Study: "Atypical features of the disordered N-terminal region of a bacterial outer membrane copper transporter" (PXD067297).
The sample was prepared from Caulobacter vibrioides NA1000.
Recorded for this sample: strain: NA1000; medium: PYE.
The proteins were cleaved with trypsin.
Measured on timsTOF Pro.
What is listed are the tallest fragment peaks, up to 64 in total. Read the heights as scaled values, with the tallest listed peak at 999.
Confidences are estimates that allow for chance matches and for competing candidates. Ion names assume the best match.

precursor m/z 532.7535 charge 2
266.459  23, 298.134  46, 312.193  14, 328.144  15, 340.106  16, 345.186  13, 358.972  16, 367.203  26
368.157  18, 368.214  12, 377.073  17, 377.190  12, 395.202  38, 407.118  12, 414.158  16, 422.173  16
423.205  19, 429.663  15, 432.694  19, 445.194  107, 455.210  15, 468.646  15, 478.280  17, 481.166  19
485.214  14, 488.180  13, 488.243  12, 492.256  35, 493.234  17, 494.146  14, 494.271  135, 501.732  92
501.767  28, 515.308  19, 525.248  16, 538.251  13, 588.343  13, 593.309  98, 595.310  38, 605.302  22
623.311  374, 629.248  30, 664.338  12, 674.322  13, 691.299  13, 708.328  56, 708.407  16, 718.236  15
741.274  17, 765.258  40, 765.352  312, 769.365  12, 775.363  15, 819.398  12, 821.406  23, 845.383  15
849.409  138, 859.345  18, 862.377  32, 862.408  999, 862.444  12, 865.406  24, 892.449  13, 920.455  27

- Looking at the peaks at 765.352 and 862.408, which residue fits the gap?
  It works out to 97.056, which fits proline (P) (residue mass 97.053).

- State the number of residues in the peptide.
  A total of 10 residues.

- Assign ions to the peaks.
  y4+ 492.256
y5+ +T 593.309
y6+ +D 708.328
y7+ +G 765.352
y8+ +P 862.408
y6-NH3+ 691.299
y8-NH3+ 845.383

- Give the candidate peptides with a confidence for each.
  TTPGDTSMVR, probability 99%